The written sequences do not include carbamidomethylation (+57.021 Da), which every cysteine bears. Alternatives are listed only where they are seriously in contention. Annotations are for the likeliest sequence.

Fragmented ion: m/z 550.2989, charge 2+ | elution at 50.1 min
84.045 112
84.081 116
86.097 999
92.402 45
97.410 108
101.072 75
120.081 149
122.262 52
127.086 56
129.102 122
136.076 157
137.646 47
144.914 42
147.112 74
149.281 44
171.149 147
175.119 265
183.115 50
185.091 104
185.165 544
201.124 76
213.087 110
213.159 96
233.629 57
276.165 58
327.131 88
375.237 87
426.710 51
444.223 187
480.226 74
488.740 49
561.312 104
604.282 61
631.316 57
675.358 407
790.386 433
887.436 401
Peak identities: 175.12 y_1; 276.17 y_2; 375.24 y_3; 561.31 y_4; 675.36 y_5; 790.39 y_6; 887.44 y_7; 444.22 y_7²⁺; 213.16 b_2; 185.17 a_2; 183.12 internal VT-H2O; 185.09 internal PD-CO; 201.12 internal VT; 213.09 internal PD; 327.13 internal PDN; 86.10 imm(L/I)
Possible identities:
#1 LVPDNWVTR [99%]
Mods: none | Theoretical neutral mass: 1098.5822 Da | Matched intensity: 70% | Backbone bonds with an ion: 7 of 8 | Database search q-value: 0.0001 | Neutral mass: 1098.583 Da

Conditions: The peptides result from digestion with trypsin. The spectra come from Q Exactive, and fragmentation was by HCD.